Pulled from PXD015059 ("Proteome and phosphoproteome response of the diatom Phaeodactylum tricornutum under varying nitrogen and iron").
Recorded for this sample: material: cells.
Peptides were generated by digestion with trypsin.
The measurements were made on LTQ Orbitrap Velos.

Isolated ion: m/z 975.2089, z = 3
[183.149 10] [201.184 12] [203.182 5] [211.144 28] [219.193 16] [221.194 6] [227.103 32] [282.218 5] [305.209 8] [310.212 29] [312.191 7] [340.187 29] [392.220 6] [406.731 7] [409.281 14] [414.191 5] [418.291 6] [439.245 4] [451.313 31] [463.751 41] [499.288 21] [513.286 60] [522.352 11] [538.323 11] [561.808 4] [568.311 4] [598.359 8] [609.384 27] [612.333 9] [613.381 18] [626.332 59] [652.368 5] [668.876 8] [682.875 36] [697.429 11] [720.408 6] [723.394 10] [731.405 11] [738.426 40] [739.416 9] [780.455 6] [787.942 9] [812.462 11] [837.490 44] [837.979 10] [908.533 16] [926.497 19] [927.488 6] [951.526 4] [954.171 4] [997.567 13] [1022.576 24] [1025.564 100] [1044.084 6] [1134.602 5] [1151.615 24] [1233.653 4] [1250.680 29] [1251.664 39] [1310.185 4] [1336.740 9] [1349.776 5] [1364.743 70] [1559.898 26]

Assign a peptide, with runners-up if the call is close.
[+304.2054]-GHVVDNVPEIPLVVENAVESAK[+304.2054], probability 0.99

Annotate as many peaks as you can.
- 183.15: IP-CO internal
- 211.14: IP internal
- 227.10: PE internal
- 305.21: cleaved tag
- 310.21: PLV internal
- 340.19: PEI internal
- 406.73: b5++
- 409.28: PLVV internal
- 451.31: y1
- 463.75: b6++
- 499.29: b2
- 513.29: b7++
- 522.35: y2
- 538.32: PLVVE internal
- 561.81: b8++
- 598.36: b3
- 609.38: y3
- 626.33: b9++
- 652.37: PLVVEN internal
- 682.88: b10++
- 697.43: b4
- 720.41: y4-H2O
- 731.41: b11++
- 738.43: y4
- 780.46: y12++
- 787.94: b12++
- 812.46: b5
- 837.49: y5
- 908.53: y6
- 926.50: b6
- 951.53: b15++
- 997.57: a7
- 1022.58: y7
- 1025.56: b7
- 1044.08: b17++
- 1134.60: y8-NH3
- 1151.62: y8
- 1233.65: b9-H2O
- 1250.68: y9
- 1251.66: b9
- 1336.74: a10
- 1364.74: b10
- 1559.90: y12